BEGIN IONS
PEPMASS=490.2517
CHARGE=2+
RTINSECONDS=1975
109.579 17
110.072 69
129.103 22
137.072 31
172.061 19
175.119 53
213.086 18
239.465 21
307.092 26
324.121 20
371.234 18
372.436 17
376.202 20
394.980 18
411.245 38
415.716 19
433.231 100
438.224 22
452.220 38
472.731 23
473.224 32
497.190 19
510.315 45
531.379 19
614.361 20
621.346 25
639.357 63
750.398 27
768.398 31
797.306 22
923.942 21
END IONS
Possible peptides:
  NPEEVVHR, high
Cleavages seen: 6 of 7
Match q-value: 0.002
Precursor neutral mass: 978.489 Da
Peak assignments: 110.07 imm H; 175.12 y1; 324.12 b3-NH3; 411.25 y3; 433.23 y7 2+; 510.32 y4; 621.35 y5-H2O; 639.36 y5; 768.40 y6

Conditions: In terms of species, the sample is from Physcomitrium patens. Digestion was done with trypsin. Spectra were acquired by HCD fragmentation; the instrument was Q Exactive.